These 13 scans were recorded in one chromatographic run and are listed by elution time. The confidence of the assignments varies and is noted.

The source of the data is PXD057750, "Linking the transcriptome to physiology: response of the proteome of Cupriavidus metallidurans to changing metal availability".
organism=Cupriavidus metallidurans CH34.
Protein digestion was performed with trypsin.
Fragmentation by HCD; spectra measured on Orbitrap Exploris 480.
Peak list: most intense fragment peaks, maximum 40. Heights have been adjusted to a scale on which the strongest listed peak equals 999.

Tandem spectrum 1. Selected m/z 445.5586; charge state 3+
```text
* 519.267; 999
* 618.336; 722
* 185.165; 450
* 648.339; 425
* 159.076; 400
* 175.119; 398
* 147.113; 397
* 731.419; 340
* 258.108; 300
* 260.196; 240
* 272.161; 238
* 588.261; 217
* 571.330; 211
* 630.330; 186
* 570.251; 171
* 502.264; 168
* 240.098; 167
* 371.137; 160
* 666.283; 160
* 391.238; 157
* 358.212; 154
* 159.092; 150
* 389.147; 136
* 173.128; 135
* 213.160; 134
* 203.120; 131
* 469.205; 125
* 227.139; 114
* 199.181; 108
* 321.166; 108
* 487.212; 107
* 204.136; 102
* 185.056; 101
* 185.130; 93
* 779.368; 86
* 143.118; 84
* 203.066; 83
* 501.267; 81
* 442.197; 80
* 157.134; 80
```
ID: N[Deamidated]DKQTVEQMLK
Confidence: strong
Lower-ranked matches: NDKQ[Deamidated]TVEQMLK (very weak)
Mods: deamidation on N1; Formula: C55H95N15O21S; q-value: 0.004; Taxon: Cupriavidus metallidurans
Explained peaks for the first candidate: 147.11 [y1]; 203.07 [a2]; 260.20 [y2]; 371.14 [int EQM-H2O]; 389.15 [int EQM]; 391.24 [y3]; 469.21 [b4-H2O]; 487.21 [b4]; 502.26 [y4-NH3]; 570.25 [b5-H2O]; 588.26 [b5]; 630.33 [y5-H2O]; 648.34 [y5]

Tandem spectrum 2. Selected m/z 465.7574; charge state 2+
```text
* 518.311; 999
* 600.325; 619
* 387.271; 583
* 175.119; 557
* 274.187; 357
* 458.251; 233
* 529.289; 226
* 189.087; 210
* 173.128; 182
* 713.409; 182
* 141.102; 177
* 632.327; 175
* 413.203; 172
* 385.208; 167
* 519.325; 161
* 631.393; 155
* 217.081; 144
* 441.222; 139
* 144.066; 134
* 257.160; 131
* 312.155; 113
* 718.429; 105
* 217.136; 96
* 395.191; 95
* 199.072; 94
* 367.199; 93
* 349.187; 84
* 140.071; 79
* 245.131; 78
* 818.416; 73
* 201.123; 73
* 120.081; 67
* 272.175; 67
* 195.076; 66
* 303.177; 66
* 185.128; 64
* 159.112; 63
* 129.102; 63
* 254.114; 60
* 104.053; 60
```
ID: [Glu->pyro-Glu]-ETSLMIVR
Confidence: moderate
Explained peaks: 104.05 [immonium M]; 173.13 [int SL-CO]; 175.12 [y1]; 189.09 [int TS]; 195.08 [b2-H2O]; 201.12 [int SL]; 217.14 [int LM-CO]; 245.13 [int LM]; 257.16 [y2-NH3]; 274.19 [y2]; 385.21 [a4]; 387.27 [y3]; 395.19 [b4-H2O]; 413.20 [b4]; 518.31 [y4]; 631.39 [y5]; 718.43 [y6]

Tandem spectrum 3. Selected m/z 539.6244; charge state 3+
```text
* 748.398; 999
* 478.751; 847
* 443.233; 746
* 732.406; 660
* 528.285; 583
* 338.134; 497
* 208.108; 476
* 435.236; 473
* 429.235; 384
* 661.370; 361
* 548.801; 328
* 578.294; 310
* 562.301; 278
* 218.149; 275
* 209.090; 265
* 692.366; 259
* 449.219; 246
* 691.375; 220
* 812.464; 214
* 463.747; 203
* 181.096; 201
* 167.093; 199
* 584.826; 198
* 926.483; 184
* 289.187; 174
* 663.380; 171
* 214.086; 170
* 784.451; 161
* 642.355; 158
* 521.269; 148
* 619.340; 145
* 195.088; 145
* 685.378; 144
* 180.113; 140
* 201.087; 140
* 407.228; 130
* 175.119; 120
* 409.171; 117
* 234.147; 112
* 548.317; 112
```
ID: none found

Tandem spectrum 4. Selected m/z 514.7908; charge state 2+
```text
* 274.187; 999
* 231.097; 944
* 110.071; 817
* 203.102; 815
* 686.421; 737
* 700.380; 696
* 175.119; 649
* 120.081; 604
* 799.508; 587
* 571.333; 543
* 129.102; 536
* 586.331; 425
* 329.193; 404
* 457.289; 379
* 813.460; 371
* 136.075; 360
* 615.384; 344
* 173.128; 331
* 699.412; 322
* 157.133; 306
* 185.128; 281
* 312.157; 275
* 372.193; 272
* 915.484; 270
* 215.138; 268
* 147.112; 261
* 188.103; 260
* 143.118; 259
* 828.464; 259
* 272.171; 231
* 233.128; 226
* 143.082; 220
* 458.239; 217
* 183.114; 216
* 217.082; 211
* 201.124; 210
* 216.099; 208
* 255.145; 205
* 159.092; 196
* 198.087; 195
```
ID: LSELEKPGR
Confidence: very strong
Mods: none; Formula: C44H77N13O15; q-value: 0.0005; Taxon: Cupriavidus metallidurans; Termini: one end was not made by the enzyme
Explained peaks: 173.13 [a2]; 175.12 [y1]; 183.11 [b2-H2O]; 201.12 [b2]; 312.16 [b3-H2O]; 329.19 [y3]; 457.29 [y4]; 586.33 [y5]; 699.41 [y6]; 700.38 [b6]; 828.46 [y7]; 915.48 [y8]

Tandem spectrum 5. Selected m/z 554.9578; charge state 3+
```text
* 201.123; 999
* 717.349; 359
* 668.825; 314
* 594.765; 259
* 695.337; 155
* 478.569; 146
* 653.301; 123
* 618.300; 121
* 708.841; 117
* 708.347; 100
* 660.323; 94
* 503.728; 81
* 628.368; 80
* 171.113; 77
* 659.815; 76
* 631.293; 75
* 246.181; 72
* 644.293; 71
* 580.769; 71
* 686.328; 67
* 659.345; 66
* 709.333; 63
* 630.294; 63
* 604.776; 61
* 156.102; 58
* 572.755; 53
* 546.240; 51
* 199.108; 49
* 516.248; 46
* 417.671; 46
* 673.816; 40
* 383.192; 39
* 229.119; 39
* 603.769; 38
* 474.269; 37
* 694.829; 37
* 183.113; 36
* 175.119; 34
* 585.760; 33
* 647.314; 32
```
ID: SYGHYLLGINAGLER
Confidence: weak
Explained peaks: 175.12 [y1]; 474.27 [y4]; 659.35 [y6]

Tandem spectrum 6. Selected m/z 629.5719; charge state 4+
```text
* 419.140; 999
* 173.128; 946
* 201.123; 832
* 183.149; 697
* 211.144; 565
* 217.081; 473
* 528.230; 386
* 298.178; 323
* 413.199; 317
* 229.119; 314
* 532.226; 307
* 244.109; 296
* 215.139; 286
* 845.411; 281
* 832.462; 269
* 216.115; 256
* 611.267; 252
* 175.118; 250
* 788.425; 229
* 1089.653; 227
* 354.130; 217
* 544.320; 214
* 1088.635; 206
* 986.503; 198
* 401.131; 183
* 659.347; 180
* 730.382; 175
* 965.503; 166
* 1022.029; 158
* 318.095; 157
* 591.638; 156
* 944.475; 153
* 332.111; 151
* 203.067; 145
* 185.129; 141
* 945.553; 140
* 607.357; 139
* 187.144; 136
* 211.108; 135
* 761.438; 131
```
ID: VEGWAGIEEAHKEISDGVANFKK isolated at M+1
Confidence: weak
Explained peaks: 201.12 [a2]; 211.11 [b2-H2O]; 229.12 [b2]; 607.36 [y5]; 965.50 [y9]; 986.50 [y18++]; 1022.03 [y19++]

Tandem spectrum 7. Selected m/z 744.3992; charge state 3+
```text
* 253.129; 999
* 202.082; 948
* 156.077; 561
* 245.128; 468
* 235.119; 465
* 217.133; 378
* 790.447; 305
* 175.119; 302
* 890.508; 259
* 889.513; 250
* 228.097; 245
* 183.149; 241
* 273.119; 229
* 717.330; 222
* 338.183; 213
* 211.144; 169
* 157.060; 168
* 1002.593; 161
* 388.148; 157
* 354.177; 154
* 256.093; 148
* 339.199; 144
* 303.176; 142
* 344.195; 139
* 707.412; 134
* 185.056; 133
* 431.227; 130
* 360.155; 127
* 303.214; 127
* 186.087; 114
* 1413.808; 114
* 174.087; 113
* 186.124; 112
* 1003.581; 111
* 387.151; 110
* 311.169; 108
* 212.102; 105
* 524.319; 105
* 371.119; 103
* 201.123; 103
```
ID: SNADPFVSPLQGKPNVILTPH
Confidence: strong
Mods: none; Formula: C101H159N27O30; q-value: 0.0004; Taxon: Cupriavidus metallidurans; Termini: one end was not made by the enzyme
Explained peaks: 156.08 [y1]; 174.09 [a2]; 183.15 [int PL-CO]; 185.06 [b2-NH3]; 186.09 [int NA]; 186.12 [int GK]; 202.08 [b2]; 211.14 [int PL]; 212.10 [int PN]; 217.13 [int PF-CO]; 235.12 [y2-H2O]; 245.13 [int PF]; 253.13 [y2]; 256.09 [b3-NH3]; 273.12 [b3]; 311.17 [int PNV]; 344.20 [int PFV]; 354.18 [y3]; 360.16 [int DPF]; 371.12 [b4-NH3]; 388.15 [b4]; 431.23 [int PFVS]; 524.32 [int PLQGK]; 707.41 [y13++]; 890.51 [y8]; 1413.81 [y13]

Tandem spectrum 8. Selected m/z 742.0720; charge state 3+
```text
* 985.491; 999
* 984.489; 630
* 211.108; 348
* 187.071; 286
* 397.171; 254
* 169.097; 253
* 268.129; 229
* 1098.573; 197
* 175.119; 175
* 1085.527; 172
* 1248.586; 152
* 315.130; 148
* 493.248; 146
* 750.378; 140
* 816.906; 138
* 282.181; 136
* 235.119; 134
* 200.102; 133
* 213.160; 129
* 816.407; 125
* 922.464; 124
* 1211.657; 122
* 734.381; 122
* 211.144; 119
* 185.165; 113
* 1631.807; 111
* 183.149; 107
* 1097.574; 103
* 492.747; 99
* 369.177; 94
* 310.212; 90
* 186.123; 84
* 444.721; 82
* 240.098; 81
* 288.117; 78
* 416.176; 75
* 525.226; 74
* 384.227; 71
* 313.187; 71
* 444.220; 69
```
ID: APLVIVPTK[Carbamidomethyl]YYSTPTDVFR
Confidence: weak
Explained peaks: 169.10 [b2]; 175.12 [y1]; 282.18 [b3]; 310.21 [int PLV]; 384.23 [int PTK[Carbamidomethyl]]; 734.38 [y6]; 816.41 [y13++]; 816.91 [y13++ isotope]; 922.46 [y8]; 1085.53 [y9]; 1248.59 [y10]; 1631.81 [y13]

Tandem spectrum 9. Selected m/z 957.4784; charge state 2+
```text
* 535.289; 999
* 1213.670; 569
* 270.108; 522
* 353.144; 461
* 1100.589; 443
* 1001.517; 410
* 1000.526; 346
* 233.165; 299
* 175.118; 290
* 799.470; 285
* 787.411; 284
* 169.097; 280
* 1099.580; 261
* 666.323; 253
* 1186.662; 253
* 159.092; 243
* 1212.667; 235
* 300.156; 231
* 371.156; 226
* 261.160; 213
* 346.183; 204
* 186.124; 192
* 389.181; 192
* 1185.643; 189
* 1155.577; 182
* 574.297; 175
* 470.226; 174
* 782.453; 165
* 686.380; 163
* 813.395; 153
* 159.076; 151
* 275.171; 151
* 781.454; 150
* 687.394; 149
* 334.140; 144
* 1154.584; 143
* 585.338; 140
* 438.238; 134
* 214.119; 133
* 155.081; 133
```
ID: IFN[Deamidated]ALAEGGQVFMPYQK
Confidence: strong
Mods: deamidation on N3; Formula: C89H132N20O25S; Taxon: Cupriavidus metallidurans
Explained peaks: 233.17 [a2]; 261.16 [b2]; 275.17 [y2]; 300.16 [int N[Deamidated]AL]; 334.14 [int FN[Deamidated]A]; 389.18 [int PYQ]; 438.24 [y3]; 535.29 [y4]; 666.32 [y5]; 813.40 [y6]; 1154.58 [y10]; 1155.58 [y10 isotope]

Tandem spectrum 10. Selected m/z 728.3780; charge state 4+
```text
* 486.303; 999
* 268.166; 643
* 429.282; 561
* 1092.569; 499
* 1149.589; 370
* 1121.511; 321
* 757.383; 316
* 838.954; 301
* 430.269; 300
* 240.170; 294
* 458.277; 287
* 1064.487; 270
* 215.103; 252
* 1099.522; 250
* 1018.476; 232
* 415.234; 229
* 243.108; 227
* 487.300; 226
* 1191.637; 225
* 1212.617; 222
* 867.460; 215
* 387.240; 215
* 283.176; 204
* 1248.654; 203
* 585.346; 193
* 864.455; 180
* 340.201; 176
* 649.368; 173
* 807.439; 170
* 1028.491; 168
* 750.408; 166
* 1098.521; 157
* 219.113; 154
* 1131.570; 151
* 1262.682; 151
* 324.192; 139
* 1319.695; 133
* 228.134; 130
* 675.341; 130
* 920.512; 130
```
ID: unknown

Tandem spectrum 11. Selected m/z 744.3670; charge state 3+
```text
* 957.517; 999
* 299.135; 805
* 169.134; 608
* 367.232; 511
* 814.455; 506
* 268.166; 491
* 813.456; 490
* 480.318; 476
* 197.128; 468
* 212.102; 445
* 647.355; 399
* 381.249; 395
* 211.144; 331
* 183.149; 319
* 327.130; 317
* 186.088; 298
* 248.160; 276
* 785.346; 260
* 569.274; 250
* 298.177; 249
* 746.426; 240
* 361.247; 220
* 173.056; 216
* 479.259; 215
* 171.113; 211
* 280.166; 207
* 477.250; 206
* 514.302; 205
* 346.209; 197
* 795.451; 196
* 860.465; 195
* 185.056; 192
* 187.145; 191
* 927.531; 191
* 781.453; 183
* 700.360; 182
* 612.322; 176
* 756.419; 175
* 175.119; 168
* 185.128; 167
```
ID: TN[Ammonia-loss]GAFDPVTMGTVPNVGLMAQK
Confidence: very weak
Explained peaks: 280.17 [int PVT-H2O]; 298.18 [int PVT]; 299.14 [a4]; 327.13 [b4]; 346.21 [y3]; 477.25 [y4]; 479.26 [y9++]; 612.32 [int PNVGLM]; 647.36 [y6]; 746.43 [y7]; 785.35 [b8]; 860.47 [y8]; 957.52 [y9]

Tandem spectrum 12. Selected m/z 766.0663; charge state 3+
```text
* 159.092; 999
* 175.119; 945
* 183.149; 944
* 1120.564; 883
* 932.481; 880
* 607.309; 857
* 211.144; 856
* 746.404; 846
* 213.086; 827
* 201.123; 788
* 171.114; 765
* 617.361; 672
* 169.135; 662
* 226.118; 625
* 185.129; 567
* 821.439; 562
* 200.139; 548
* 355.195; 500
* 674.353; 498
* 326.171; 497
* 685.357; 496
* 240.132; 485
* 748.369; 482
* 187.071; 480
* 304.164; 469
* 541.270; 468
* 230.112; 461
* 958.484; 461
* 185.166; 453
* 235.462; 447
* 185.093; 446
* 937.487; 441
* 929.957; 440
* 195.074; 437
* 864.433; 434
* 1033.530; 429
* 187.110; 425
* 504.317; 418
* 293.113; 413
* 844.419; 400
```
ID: LDPLPN[Deamidated]GLVGAQSTWEVTIER
Confidence: strong
Mods: deamidation on N6; Formula: C102H162N26O34; Taxon: Cupriavidus metallidurans
Explained peaks: 159.09 [immonium W]; 175.12 [y1]; 201.12 [a2]; 304.16 [y2]; 326.17 [b3]; 617.36 [y5]; 746.40 [y6]; 821.44 [b8]; 932.48 [y7]; 1033.53 [y8]; 1120.56 [y9]

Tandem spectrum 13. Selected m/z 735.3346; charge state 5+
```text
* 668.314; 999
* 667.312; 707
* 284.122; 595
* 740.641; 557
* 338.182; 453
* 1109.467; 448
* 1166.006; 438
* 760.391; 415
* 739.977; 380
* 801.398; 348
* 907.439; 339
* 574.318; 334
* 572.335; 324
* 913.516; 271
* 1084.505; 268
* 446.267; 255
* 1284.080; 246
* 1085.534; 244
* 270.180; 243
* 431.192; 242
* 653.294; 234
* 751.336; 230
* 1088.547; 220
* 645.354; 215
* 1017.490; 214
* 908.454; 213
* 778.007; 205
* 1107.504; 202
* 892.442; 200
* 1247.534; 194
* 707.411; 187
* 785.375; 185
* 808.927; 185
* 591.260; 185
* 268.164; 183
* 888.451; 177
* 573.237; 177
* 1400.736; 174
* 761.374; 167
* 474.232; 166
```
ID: GLKEHAC[Carbamidomethyl]GC[Carbamidomethyl]AGC[Carbamidomethyl]YTALHAMELYAEAFDAAGALDK isolated at M+1
Confidence: strong
Mods: carbamidomethylation on C7, carbamidomethylation on C9 and carbamidomethylation on C12; Formula: C157H239N43O51S4; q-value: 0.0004; Taxon: Cupriavidus metallidurans
Explained peaks: 446.27 [y4]; 574.32 [y6]; 645.35 [y7]; 653.29 [b18+++]; 739.98 [b20+++]; 760.39 [y8]; 907.44 [y9]; 1109.47 [b20++]; 1166.01 [b21++]; 1247.53 [b22++]